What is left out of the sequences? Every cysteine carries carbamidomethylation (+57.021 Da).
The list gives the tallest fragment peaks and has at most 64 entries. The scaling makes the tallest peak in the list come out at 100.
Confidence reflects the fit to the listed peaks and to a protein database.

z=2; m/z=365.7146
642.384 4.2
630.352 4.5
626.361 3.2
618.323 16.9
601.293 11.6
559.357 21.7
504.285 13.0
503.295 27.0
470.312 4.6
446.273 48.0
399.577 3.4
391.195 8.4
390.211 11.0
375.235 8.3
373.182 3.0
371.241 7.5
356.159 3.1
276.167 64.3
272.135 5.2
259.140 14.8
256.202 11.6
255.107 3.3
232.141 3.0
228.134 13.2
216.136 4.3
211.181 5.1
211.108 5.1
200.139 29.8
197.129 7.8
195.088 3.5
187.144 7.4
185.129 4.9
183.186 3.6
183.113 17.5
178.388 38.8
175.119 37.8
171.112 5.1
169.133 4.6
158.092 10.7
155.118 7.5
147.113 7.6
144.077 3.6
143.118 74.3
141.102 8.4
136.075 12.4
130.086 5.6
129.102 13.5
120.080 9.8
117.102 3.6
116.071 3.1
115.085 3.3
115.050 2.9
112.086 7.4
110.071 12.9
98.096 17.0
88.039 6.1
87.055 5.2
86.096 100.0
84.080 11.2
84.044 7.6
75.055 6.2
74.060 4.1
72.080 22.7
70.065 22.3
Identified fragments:
m/z 74.06: Imm-T
m/z 86.10: Imm-L/I
m/z 87.06: a1
m/z 112.09: Imm-R-NH3
m/z 158.09: y1-NH3
m/z 175.12: y1
m/z 200.14: a2
m/z 211.11: b2-NH3
m/z 228.13: b2
m/z 232.14: y2
m/z 272.14: y3-NH3
m/z 373.18: y4-NH3
m/z 390.21: y4
m/z 503.30: y5
Best match: NILTGGR
ID confidence: 90%
Also possible: none
Modified residues: none | Matched intensity: 30% | Cleavages seen: 4 of 6 | Source protein: Isoform 2 of Ras-related protein Rab-11B (RAB11B, Q15907-2) | Position in protein: 167-173 | Taxon: Homo sapiens | Measured neutral mass: 729.415 Da | Order not shown by the fragments: N1-I2, T4-G5

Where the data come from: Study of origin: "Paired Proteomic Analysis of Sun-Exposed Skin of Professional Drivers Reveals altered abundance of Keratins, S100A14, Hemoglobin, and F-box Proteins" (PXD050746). Origin (species): Homo sapiens. Experimental condition: material: facial skin (microdermabrasion sample). The protease here was trypsin. Instrument: Orbitrap Fusion Lumos, HCD.